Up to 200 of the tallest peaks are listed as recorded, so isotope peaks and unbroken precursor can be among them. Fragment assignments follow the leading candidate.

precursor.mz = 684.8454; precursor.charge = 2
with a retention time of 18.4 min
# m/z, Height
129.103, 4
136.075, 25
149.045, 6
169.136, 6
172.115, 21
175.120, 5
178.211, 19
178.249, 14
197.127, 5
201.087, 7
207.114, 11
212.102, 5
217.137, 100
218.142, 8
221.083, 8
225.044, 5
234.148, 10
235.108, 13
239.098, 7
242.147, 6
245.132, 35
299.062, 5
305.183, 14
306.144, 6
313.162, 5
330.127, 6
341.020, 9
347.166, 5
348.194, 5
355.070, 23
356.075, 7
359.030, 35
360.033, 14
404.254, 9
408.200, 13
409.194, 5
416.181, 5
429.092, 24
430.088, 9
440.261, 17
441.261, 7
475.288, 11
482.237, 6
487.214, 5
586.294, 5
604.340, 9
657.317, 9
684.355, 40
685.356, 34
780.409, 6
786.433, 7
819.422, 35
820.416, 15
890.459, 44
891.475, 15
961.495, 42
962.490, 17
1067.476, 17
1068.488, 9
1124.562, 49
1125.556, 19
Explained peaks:
ion	m/z
a2	217.14
y11	1124.56
y9	890.46
y10	961.50
y8	819.42
b2	245.13
Y immonium	136.08
y11 iso1	1125.56
y3	305.18
b3	408.20
YA internal	235.11
YA-CO internal	207.11
y5	475.29
y2	234.15
y4	404.25
a2 iso1	218.14
EA internal	201.09
YAA internal	306.14
IYA internal	348.19
ASQE internal	416.18
y1-H2O	129.10
Sequence: MIYAASQEAVASK (firm)
PTMs: none | Error: +0.5 ppm | Explained intensity: 50% | Cleavages seen: 8 of 12 | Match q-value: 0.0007 | From protein: Uncharacterized protein (I4F81_001003, A0ACC3BKF2) | Residues whose order the peaks leave open: M1-I2, S6-E8, S12-K13

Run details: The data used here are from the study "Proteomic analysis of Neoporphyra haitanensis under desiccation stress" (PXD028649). The sample under study is from Pyropia haitanensis. Sample conditions: material: thalli; treatment: desiccation to 5% relative water content. The protein sample was treated with trypsin for digestion. Spectra were acquired by HCD fragmentation; the instrument was Orbitrap Fusion Lumos.